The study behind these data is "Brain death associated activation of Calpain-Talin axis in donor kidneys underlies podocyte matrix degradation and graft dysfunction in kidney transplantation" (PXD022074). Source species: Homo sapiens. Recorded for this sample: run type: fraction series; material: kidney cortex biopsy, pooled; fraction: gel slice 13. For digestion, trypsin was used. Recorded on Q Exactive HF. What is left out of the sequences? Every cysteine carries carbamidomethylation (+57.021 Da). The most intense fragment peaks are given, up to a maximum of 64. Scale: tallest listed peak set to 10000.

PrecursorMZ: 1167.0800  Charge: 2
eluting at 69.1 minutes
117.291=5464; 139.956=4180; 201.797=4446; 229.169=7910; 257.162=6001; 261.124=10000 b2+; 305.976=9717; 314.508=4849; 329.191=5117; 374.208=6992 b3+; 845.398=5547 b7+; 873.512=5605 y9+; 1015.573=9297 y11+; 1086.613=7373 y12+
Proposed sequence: [+42.0106]-AFLEVNEEGSEAAASTAVVIAGR
ID confidence: 35%
Alternatives: -